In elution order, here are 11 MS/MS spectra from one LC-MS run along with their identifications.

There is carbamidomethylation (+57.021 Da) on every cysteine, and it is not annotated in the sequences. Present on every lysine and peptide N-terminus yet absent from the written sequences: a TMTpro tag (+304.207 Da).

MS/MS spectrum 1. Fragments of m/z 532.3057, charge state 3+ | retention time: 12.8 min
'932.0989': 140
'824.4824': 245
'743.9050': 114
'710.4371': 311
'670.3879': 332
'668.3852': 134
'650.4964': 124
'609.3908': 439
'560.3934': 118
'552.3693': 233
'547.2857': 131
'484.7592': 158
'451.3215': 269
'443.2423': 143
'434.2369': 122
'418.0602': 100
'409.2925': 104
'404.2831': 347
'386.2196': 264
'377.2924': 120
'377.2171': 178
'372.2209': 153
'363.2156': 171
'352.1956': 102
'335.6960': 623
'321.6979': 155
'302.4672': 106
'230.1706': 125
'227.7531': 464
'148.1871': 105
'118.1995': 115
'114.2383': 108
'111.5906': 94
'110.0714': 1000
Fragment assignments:
mz,ion
110.0714,imm. H
335.6960,b3++
609.3908,y3
404.2831,b1
670.3879,b3
710.4371,y4
451.3215,y1
386.2196,b4++
824.4824,y5
552.3693,y2
377.2171,b4-H2O++
484.7592,b6-H2O++
443.2423,b5++
434.2369,b5-H2O++
First choice: VEHTNTGTK 99%
Calculated monoisotopic mass: 1593.8972 Da; Matched intensity: 63%; Residues whose order the peaks leave open: E2-H3

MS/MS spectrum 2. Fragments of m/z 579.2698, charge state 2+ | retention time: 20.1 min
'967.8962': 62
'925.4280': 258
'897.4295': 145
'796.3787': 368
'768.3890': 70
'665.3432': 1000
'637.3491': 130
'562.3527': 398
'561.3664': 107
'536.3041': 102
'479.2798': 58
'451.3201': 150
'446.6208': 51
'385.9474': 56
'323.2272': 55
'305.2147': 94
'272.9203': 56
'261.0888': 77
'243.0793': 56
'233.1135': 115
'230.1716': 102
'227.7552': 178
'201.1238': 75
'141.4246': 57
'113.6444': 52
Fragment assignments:
mz,ion
665.3432,b4
796.3787,b5
925.4280,b6
897.4295,a6
637.3491,a4
233.1135,y2
536.3041,b3
305.2147,intact tag
261.0888,internal EM
768.3890,a5
479.2798,b2
243.0793,internal EM-H2O
First choice: SSGEMEVD 99%
Calculated monoisotopic mass: 1156.5243 Da; Matched intensity: 64%; Residues whose order the peaks leave open: S1-S2, V7-D8

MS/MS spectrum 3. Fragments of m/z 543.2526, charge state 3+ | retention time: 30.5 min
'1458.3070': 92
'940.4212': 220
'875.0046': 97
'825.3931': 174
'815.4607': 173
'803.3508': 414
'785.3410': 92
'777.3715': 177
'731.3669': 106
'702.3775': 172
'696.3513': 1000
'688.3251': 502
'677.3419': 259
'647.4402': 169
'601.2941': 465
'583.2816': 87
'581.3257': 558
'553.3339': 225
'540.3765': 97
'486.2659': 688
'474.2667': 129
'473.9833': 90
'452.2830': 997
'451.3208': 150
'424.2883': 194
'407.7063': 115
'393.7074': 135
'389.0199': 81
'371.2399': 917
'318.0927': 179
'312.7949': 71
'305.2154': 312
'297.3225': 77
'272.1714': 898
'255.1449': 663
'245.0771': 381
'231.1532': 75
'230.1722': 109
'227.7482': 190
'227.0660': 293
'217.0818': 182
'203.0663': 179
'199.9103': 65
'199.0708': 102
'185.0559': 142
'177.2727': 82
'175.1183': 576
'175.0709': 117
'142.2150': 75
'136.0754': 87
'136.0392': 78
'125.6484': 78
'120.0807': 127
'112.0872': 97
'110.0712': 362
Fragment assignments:
mz,ion
696.3513,b3
452.2830,b1
371.2399,y3
272.1714,y2
486.2659,y4
255.1449,y2-NH3
175.1183,y1
581.3257,b2
688.3251,y6
601.2941,y5
803.3508,y7
245.0771,internal ED
305.2154,intact tag
227.0660,internal ED-H2O
553.3339,a2
940.4212,b5
424.2883,a1
217.0818,internal ED-CO
203.0663,internal DS
318.0927,internal DSD
825.3931,b4
185.0559,internal DS-H2O
120.0807,imm. F
175.0709,internal DS-CO
112.0872,imm. R-NH3
785.3410,y7-H2O
583.2816,y5-H2O
First choice: FEDEDSDDVPR 99%
Calculated monoisotopic mass: 1626.7334 Da; Matched intensity: 75%; Residues whose order the peaks leave open: none

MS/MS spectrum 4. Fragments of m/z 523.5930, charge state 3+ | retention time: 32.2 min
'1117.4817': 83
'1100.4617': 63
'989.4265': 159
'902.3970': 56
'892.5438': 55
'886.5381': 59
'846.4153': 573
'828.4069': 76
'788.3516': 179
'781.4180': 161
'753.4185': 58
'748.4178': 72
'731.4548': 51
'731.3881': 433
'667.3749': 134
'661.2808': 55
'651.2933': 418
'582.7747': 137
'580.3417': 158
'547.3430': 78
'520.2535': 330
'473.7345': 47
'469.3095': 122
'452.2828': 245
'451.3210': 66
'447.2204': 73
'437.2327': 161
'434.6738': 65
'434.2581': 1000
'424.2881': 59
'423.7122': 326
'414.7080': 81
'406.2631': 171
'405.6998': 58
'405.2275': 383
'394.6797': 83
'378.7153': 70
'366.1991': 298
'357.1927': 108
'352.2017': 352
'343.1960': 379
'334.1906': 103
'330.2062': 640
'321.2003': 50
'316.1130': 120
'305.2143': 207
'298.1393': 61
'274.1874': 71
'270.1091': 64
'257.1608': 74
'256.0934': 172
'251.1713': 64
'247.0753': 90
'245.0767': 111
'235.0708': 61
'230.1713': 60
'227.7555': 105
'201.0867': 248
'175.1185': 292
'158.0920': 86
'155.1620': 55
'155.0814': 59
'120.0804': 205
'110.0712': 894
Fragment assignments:
mz,ion
110.0712,imm. H
651.2933,y5
405.2275,y3
520.2535,y4
175.1185,y1
452.2828,b1
305.2143,intact tag
120.0804,imm. F
788.3516,y6
781.4180,b4
989.4265,y8
580.3417,b2
582.7747,b7++
667.3749,b3
158.0920,y1-NH3
1117.4817,y9
394.6797,y6++
257.1608,y2-NH3
274.1874,y2
1100.4617,y9-NH3
424.2881,a1
753.4185,a4
902.3970,y7
First choice: FQSNHMDMVR 99%
Calculated monoisotopic mass: 1567.7560 Da; Matched intensity: 40%; Residues whose order the peaks leave open: none

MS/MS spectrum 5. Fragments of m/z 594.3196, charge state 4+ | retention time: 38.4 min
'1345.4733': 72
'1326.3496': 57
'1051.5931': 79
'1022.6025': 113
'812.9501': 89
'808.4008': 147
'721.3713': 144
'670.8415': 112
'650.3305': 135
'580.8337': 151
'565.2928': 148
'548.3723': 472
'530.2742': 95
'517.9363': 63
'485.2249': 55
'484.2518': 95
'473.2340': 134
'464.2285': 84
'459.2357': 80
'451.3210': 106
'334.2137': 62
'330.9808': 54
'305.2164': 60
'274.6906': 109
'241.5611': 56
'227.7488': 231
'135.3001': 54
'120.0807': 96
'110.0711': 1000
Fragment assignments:
mz,ion
110.0711,imm. H
548.3723,y2
565.2928,b8++
808.4008,b5
721.3713,b4
650.3305,b3
473.2340,b6++
670.8415,b10++
274.6906,y2++
451.3210,y1
120.0807,imm. F
464.2285,b6-H2O++
305.2164,intact tag
First choice: DTEASHLAPNHTTFPK 99%
Calculated monoisotopic mass: 2373.2574 Da; Matched intensity: 66%; Residues whose order the peaks leave open: D1-E3, L7-A8, P9-N10, H11-F14

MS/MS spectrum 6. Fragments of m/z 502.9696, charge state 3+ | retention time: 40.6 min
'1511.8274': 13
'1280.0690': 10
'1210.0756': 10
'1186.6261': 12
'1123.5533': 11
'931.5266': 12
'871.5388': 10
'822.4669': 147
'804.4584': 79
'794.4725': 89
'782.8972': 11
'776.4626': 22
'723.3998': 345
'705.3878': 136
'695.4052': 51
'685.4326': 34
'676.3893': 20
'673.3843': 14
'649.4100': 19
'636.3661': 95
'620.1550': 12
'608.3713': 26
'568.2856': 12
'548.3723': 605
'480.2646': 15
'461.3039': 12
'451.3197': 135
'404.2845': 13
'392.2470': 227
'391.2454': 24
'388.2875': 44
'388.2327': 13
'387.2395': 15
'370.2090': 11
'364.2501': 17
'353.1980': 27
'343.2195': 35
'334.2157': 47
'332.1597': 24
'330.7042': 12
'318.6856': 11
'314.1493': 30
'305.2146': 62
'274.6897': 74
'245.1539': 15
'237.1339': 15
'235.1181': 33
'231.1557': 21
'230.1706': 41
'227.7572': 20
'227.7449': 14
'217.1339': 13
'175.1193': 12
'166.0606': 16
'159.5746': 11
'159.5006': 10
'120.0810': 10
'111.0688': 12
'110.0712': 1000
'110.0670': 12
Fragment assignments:
mz,ion
110.0712,imm. H
548.3723,y2
723.3998,b4
392.2470,b1
822.4669,b5
705.3878,b4-H2O
451.3197,y1
636.3661,b3
794.4725,a5
804.4584,b5-H2O
274.6897,y2++
305.2146,intact tag
695.4052,a4
343.2195,y3++
685.4326,y3
235.1181,internal HP
314.1493,internal PFS-H2O
608.3713,a3
332.1597,internal PFS
364.2501,a1
480.2646,b6++
237.1339,internal VH
461.3039,a2
568.2856,internal PFSVH
871.5388,y5
120.0810,imm. F
First choice: SPFSVHPK 99%
Calculated monoisotopic mass: 1505.8851 Da; Matched intensity: 85%; Residues whose order the peaks leave open: P2-F3

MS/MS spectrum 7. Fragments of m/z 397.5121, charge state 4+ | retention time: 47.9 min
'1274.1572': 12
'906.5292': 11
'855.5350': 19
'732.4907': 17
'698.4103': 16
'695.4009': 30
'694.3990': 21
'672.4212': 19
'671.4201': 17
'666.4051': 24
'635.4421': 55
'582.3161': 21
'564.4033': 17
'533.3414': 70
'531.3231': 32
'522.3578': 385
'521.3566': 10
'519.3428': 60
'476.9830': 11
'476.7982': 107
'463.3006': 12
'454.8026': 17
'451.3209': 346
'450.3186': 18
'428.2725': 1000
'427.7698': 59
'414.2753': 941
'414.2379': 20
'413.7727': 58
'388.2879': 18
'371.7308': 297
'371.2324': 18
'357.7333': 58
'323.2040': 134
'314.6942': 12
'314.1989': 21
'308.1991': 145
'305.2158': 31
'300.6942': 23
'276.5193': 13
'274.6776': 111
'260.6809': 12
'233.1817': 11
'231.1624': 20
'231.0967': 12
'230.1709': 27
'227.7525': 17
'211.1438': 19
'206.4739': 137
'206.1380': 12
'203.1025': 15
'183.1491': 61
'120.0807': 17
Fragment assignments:
mz,ion
428.2725,b5++
522.3578,y2
451.3209,y1
371.7308,b4++
308.1991,internal PPI
323.2040,b3++
274.6776,b2++
476.7982,b6++
533.3414,b7++
183.1491,internal PI-CO
635.4421,y3
531.3231,b2-NH3
305.2158,intact tag
314.1989,b3-H2O++
231.1624,b1++
855.5350,b5
211.1438,internal PI
732.4907,y4
314.6942,b3-NH3++
First choice: RSPPIPLAK 99%
Calculated monoisotopic mass: 1586.0165 Da; Matched intensity: 62%; Residues whose order the peaks leave open: none

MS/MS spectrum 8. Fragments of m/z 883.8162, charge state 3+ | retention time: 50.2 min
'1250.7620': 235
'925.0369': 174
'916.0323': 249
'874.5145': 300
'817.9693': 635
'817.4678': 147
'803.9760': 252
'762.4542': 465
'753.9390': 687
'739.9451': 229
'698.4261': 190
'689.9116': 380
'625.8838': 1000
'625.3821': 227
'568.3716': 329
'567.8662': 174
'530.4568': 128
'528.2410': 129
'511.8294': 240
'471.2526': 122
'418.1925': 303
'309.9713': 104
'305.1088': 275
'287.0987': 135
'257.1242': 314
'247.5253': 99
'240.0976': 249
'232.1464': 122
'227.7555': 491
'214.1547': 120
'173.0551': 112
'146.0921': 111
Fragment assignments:
mz,ion
625.8838,b6++
753.9390,b8++
817.9693,b9++
689.9116,b7++
568.3716,b5++
257.1242,internal QQ
874.5145,b10++
916.0323,b11-H2O++
511.8294,b4++
1250.7620,b6
925.0369,b11++
287.0987,y3-NH3
528.2410,y5-NH3
471.2526,internal QQLT
173.0551,y2-NH3
First choice: GKVEIDQQQLTQQQLNGN 90%
Calculated monoisotopic mass: 2648.4379 Da; Matched intensity: 58%; Residues whose order the peaks leave open: G1-E4, Q12-N18

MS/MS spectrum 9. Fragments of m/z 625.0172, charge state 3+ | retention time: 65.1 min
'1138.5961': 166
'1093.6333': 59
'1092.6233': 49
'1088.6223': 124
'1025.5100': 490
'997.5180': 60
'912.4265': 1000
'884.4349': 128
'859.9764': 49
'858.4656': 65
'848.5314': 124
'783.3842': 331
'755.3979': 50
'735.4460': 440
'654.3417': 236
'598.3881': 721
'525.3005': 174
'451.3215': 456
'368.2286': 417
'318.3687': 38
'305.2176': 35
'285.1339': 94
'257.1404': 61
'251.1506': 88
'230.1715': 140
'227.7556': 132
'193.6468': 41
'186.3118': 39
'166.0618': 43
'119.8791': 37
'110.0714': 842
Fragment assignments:
mz,ion
912.4265,b5
110.0714,imm. H
598.3881,y2
1025.5100,b6
451.3215,y1
735.4460,y3
368.2286,y3++
783.3842,b4
654.3417,b3
525.3005,b2
1138.5961,b7
884.4349,a5
848.5314,y4
285.1339,internal HF
251.1506,internal IH
257.1404,internal HF-CO
997.5180,a6
First choice: GYEEEIIHFK 99%
Calculated monoisotopic mass: 1872.0278 Da; Matched intensity: 87%; Residues whose order the peaks leave open: G1-Y2

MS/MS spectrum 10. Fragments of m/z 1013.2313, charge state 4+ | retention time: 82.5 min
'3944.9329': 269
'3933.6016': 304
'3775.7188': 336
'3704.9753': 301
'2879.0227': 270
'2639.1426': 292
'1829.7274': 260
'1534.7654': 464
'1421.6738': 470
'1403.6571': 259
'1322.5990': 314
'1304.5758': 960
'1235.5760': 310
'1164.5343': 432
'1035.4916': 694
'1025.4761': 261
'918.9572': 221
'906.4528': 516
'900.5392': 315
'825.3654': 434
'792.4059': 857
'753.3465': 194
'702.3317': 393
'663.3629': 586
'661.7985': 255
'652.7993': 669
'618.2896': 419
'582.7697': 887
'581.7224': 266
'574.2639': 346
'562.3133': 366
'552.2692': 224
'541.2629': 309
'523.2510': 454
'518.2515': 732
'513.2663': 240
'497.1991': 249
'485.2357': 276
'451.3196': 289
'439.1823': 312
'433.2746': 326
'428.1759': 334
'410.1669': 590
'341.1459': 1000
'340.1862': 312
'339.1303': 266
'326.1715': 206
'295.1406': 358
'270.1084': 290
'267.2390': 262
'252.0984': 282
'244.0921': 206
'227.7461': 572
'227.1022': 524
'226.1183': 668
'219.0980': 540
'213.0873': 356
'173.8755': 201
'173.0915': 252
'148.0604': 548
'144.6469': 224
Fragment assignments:
mz,ion
341.1459,internal PGAD
792.4059,b4
1035.4916,b6
226.1183,internal PGA
663.3629,b3
148.0604,y1
219.0980,y2
906.4528,b5
1421.6738,b10
1534.7654,b11
1164.5343,b7
562.3133,b2
428.1759,internal PGADS
433.2746,b1
1322.5990,b9
340.1862,internal PEL
439.1823,internal PDPE
1235.5760,b8
541.2629,internal PGADSI
1403.6571,b10-H2O
552.2692,internal PDPEL
244.0921,internal GAD
326.1715,internal IPD
First choice: QETENEEASVIETNSTVPGADSIPDPELSGESLTAE 85%
Calculated monoisotopic mass: 4048.8933 Da; Matched intensity: 42%; Residues whose order the peaks leave open: E12-T34

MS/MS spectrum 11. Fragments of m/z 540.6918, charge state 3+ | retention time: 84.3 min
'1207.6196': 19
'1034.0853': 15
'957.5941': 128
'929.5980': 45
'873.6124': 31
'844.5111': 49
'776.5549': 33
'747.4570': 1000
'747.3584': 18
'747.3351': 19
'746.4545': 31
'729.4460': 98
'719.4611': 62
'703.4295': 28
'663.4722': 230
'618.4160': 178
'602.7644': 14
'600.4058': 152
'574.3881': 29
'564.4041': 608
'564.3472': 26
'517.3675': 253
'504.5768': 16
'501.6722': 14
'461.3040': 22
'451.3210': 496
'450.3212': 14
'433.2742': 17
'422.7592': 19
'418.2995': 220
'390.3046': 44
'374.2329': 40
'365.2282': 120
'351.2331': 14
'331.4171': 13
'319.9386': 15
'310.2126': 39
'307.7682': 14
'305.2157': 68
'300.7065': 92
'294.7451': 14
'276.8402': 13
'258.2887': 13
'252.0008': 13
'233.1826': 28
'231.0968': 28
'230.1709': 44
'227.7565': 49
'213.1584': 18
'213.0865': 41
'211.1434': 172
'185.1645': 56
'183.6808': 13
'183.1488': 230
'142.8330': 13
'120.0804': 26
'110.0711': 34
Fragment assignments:
mz,ion
747.4570,b4
564.4041,y2
451.3210,y1
517.3675,b2
183.1488,internal PL-CO
663.4722,y3
418.2995,b1
618.4160,b3
211.1434,internal PL
600.4058,b3-H2O
957.5941,b6
729.4460,b4-H2O
305.2157,intact tag
719.4611,a4
185.1645,internal LV-CO
844.5111,b5
929.5980,a6
390.3046,a1
213.0865,internal TE-H2O
310.2126,internal PLV
776.5549,y4
873.6124,y5
231.0968,internal TE
213.1584,internal LV
First choice: LVTEPLVLK 99%
Calculated monoisotopic mass: 1619.0519 Da; Matched intensity: 83%; Residues whose order the peaks leave open: none

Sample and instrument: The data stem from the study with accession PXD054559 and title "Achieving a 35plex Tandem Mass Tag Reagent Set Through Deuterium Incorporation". The sample material stems from Homo sapiens. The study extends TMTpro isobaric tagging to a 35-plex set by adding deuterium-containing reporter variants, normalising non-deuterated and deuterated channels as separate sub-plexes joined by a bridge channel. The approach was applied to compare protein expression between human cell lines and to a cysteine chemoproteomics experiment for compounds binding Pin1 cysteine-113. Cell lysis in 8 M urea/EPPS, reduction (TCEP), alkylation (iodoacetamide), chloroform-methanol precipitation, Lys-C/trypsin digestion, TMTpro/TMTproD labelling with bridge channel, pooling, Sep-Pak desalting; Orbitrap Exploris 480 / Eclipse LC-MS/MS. Conditions of this sample: material: cells. Digest: trypsin. Acquired with HCD fragmentation.